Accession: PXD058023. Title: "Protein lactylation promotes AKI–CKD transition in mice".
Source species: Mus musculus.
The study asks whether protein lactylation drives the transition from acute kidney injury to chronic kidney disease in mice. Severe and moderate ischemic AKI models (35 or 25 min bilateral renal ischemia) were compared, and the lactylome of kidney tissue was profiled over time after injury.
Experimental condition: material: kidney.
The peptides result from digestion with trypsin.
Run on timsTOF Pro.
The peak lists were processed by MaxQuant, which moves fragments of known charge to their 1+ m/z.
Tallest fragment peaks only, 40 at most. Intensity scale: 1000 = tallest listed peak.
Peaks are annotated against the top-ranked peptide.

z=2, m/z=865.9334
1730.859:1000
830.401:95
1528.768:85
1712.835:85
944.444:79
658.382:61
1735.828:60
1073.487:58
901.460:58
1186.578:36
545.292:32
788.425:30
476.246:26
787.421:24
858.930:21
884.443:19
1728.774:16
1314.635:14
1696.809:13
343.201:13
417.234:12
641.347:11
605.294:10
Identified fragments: b3 at 417.234 | y4 at 476.246 | b4 at 545.292 | y5 at 605.294 | b5-NH3 at 641.347 | b5 at 658.382 | b6 at 787.421 | y7 at 830.401 | b7-NH3 at 884.443 | b7 at 901.460 | y8 at 944.444 | y9 at 1073.487 | y10 at 1186.578 | y11 at 1314.635 | y12 at 1528.768 | p at 1730.859
Putative IDs:
#1 TTK[hydroxyisobutyryl]QLENPQETAER (strong)
Modified residues: hydroxyisobutyrylation on K3
Chemical formula: C71H119N21O29
Calculated mass: 1729.8483 Da
Share of listed intensity explained: 87%
Bonds covered: 8 of 13
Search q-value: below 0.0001
Protein match: Probable arginine--tRNA ligase, mitochondrial (Rars2, Q3U186)
Residues: 413-426
Taxon: Mus musculus
Precursor neutral mass: 1729.852 Da
Order not shown by the fragments: P8-Q9, T11-R14